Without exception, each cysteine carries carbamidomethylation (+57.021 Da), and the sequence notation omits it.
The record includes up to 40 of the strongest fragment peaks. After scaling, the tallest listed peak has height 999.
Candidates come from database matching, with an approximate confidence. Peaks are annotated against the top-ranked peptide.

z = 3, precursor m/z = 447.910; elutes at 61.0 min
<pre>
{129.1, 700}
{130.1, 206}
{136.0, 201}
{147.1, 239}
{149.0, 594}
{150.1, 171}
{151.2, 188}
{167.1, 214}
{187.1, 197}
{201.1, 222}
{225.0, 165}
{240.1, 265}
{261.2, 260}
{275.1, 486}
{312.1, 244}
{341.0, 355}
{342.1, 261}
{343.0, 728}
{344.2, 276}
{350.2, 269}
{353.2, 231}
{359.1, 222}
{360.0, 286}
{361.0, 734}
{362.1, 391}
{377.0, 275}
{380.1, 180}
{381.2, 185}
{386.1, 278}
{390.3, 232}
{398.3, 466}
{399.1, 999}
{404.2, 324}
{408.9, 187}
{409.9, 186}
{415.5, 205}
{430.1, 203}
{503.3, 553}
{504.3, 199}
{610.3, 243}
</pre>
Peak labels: y6++ at 399.1, y1-H2O at 129.1, y4 at 503.3, y2 or a3 at 275.1, b4-H2O at 398.3, y3 at 404.2, y1 at 147.1, prec-H3PO4+++ at 415.5, y4 isotope at 504.3
Rank 1: KSSLET(ph)IVEKK
Chance of being right: 0.60
Other contenders: KSS(ph)LETIVEKK 0.20; KS(ph)SLETIVEKK 0.15
Protein match: Nucleolar protein NET1 (NET1, P47035) | Observed mass: 1340.708 Da

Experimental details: The sample analysed here came from Saccharomyces cerevisiae. The study examines how the TORC1 regulators Ait1, Gcn2 and SEAC/GATOR tune TORC1 signalling in budding yeast as cells shift from glutamine to proline medium and then to complete nitrogen starvation. Phosphoproteomics, with total protein measured from the enrichment flow-through, is compared across mutant strains and nitrogen conditions. Enzymatic digestion was performed using trypsin. Instrument used: Orbitrap Fusion Lumos. Fragment m/z values are accurate only to about 0.5.